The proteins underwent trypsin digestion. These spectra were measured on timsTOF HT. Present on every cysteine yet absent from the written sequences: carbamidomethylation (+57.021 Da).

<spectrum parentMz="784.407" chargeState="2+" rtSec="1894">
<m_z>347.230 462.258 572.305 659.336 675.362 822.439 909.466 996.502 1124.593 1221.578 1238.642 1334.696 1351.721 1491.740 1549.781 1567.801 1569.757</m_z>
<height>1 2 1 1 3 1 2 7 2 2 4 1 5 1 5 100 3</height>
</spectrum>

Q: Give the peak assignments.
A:
  347.230 y3
  462.258 y4
  572.305 b5
  659.336 b6
  675.362 y6
  822.439 y7
  909.466 y8
  996.502 y9
  1124.593 y10
  1221.578 b11
  1238.642 y11
  1334.696 y12-NH3
  1351.721 y12
  1567.801 prec

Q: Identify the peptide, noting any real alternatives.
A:
- SEINKSSFNVDLSK (confidence 99%)

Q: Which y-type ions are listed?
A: y3, y4, y6, y7, y8, y9, y10, y11 and y12.

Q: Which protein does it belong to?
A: T9SS C-terminal target domain-containing protein (D1632_11970, A0A3M7L6I6), residues 404 to 417.